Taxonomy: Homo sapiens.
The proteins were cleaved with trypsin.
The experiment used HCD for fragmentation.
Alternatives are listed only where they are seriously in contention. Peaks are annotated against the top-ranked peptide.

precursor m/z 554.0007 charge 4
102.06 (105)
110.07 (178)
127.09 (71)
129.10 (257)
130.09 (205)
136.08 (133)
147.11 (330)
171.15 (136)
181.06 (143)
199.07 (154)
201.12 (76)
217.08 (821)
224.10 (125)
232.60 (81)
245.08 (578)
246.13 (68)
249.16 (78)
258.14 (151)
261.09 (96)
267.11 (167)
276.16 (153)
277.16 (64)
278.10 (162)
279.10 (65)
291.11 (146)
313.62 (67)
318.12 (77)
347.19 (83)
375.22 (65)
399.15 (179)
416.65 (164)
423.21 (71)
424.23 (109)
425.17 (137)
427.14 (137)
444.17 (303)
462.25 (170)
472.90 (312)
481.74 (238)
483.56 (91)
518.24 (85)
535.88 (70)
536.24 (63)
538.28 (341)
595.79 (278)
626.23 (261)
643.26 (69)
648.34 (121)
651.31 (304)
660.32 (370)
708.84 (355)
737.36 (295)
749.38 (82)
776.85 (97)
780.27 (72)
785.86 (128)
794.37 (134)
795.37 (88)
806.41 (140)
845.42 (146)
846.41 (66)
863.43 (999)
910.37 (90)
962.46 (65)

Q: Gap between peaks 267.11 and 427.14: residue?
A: It works out to 160.03, which fits cysteine (C) with carbamidomethylation (residue mass 160.03).

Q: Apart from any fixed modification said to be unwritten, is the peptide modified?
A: Yes, the peptide is modified: carbamidomethylation on C3, deamidation on N12 and carbamidomethylation on C15.

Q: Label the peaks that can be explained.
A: y1 at 147.11 | y2 at 276.16 | y3 at 347.19 | y7 2+ at 424.23 | y8 2+ at 481.74 | y9 2+ at 538.28 | y10 2+ at 595.79 | y11 2+ at 660.32 | y12 2+ at 708.84 | y12 3+ at 472.90 | y13 2+ at 737.36 | y14 2+ at 794.37 | b2 at 267.11 | b3 at 427.14 | b4 2+ at 278.10 | b5 at 626.23 | b5 2+ at 313.62 | b7 2+ at 399.15 | y1-H2O at 129.10 | y1-NH3 at 130.09 | y2-H2O at 258.14 | y11-H2O 2+ at 651.31 | y14-NH3 2+ at 785.86 | b7-NH3 at 780.27 | internal-ED-CO at 217.08 | internal-ED at 245.08 | imm(E) at 102.06 | imm(H) at 110.07

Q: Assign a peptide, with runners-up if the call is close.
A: HEC[Carbamidomethyl]QANGPEDLN[Deamidated]RAC[Carbamidomethyl]IAEK (0.99)

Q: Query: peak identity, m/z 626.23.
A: m/z 626.23 is b5: the first 5 residues (HECQA), charge 1+.